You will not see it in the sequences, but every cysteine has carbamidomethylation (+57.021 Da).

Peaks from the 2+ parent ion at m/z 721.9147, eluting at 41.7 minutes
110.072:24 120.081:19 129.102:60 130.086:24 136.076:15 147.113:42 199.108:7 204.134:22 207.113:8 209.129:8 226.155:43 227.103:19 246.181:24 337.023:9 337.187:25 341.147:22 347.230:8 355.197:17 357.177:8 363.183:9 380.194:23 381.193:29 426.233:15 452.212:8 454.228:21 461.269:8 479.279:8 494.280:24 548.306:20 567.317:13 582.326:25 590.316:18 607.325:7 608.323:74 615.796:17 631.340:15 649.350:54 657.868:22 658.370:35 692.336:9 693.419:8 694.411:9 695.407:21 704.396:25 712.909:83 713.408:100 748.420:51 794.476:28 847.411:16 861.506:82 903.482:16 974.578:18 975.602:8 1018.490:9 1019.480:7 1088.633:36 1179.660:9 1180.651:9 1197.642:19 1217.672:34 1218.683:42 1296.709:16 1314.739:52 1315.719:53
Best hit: KPENILVTSGGTVK
Conf.: almost certain
Modifications: none; Matched intensity: 71%; Bonds covered: 12 of 13; Taxon: Homo sapiens; Order taken from the database: none
Peak assignments: 129.102: y1-H2O, 130.086: y1-NH3, 147.113: y1, 199.108: internal-PE-CO, 209.129: b2-NH3, 226.155: b2, 227.103: internal-PE, 246.181: y2, 337.187: b3-H2O, 341.147: internal-PEN, 347.230: y3, 355.197: b3, 357.177: internal-ENI, 452.212: b4-NH3, 454.228: internal-PENI, 461.269: y5, 479.279: y10-NH3++, 548.306: y6, 567.317: internal-PENIL, 582.326: b5, 590.316: b12-H2O++, 631.340: y7-H2O, 649.350: y7, 657.868: y13++, 658.370: y13++ isotope, 695.407: b6, 712.909: prec-H2O++, 713.408: prec-NH3++, 748.420: y8, 794.476: b7, 861.506: y9, 974.578: y10, 1088.633: y11, 1197.642: b12, 1217.672: y12, 1218.683: y12 isotope, 1296.709: b13, 1314.739: y13

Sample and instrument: organism=Homo sapiens. Ions fragmented via HCD.